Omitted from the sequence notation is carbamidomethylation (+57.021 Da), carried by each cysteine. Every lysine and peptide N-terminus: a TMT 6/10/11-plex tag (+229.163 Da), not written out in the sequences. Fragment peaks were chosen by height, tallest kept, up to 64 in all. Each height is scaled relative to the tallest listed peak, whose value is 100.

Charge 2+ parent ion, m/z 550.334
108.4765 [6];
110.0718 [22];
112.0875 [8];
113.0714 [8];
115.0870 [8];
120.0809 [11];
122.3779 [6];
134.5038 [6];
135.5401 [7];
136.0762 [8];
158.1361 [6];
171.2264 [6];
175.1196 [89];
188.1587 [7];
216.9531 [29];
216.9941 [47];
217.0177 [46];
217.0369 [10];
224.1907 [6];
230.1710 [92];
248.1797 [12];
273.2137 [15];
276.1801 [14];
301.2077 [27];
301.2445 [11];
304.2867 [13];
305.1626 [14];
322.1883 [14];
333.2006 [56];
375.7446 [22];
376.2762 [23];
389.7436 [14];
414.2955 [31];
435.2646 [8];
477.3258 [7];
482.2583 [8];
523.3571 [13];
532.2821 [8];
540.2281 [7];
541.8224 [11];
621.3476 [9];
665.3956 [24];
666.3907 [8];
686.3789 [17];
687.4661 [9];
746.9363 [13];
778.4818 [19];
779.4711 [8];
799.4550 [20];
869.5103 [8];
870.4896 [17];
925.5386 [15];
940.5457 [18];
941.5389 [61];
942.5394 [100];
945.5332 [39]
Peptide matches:
  AIHNIFR, probability 0.95
Chemical formula: C48[13C]4H83N14[15N]O11 | Calculated monoisotopic mass: 1098.6501 Da | Matched intensity: 46% | Measured neutral mass: 1098.653 Da | Residues the ladder does not order: H3-N4
Fragment ions:
immonium H 110.0718
immonium R-NH3 112.0875
immonium F 120.0809
y1+ 175.1196
cleaved tag 230.1710
a1+ 273.2137
b1+ 301.2077
y2-NH3+ 305.1626
y2+ 322.1883
b4++ 333.2006
b5++ 389.7436
b2+ 414.2955
a3+ 523.3571
y4-NH3+ 532.2821
precursor-NH3++ 541.8224
b4+ 665.3956
y5+ 686.3789
b5+ 778.4818
y6+ 799.4550
b6+ 925.5386

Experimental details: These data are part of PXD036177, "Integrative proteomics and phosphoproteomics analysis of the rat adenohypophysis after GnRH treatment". The sample under study is from Rattus norvegicus. Experimental condition: material: adenohypophysis; multiplexed conditions: negative control and GnRH (gonadorelin) treated. The proteins had been digested by trypsin. Measured on Q Exactive HF (HCD).